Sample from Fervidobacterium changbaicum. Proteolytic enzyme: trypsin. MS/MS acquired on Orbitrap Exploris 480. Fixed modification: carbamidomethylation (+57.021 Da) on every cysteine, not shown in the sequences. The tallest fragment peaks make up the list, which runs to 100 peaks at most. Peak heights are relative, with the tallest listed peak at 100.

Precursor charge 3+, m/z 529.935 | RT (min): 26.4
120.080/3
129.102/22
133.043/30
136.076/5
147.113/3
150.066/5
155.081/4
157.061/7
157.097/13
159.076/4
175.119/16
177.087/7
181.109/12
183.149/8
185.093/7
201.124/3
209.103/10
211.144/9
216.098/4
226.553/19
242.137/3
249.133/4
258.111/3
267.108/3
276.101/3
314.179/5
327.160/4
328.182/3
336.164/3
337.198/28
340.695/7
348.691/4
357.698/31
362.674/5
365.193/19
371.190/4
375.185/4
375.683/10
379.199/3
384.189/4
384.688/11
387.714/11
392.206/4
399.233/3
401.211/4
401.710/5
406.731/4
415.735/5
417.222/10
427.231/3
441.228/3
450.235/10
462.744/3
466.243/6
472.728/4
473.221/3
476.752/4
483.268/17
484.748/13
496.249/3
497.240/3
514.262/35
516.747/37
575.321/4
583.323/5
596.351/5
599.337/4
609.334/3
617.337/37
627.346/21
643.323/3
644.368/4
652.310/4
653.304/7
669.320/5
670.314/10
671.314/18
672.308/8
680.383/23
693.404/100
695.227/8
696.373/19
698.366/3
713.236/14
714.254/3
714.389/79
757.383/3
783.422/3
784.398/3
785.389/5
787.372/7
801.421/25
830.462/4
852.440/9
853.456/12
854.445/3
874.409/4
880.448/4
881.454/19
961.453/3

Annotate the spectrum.
- 714.389: y6
- 617.337: y5
- 514.262: b5
- 357.698: y6^2+
- 133.043: Imm-C(cam)
- 801.421: y7
- 627.346: b6
- 696.373: y6-H2O
- 175.119: y1
- 417.222: y3
- 787.372: b7
- 314.179: b6^2+
- 874.409: b8
- 401.211: y7^2+
- 392.206: y7-H2O^2+
- 348.691: y6-H2O^2+
- 371.190: internal-AADL
- 258.111: internal-AAD
- 120.080: b2-H2O^2+
- 497.240: b5-NH3
- 609.334: b6-H2O
- 496.249: b5-H2O
- 399.233: b4
- 784.398: y7-NH3
- 961.453: y8

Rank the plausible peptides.
KQAADLCSPSLNQR
Chance of being right: 99%

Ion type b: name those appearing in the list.
b4, b5, b6, b7 and b8.

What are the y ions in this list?
y1, y3, y5, y6, y7 and y8.

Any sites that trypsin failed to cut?
Uncut after K1; total 1.